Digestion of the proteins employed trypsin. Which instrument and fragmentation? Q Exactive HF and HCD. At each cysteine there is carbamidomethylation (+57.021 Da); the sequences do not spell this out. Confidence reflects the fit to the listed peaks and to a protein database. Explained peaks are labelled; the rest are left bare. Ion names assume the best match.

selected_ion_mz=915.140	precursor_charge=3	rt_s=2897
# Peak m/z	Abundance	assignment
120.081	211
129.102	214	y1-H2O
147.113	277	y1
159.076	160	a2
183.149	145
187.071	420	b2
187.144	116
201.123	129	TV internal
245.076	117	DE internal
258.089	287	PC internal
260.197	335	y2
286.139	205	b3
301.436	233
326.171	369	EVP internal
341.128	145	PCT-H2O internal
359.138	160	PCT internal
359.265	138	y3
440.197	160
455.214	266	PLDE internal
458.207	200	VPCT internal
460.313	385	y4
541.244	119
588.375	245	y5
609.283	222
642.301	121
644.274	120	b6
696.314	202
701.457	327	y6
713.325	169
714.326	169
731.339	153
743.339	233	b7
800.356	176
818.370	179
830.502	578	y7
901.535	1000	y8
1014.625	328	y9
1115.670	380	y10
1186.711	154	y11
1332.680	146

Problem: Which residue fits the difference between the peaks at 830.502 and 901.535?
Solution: Gap of 71.033 observed, consistent with residue mass 71.037 for alanine (A).

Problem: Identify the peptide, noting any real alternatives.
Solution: GEVPCTVTTASPLDEATLAELQTVLK, confident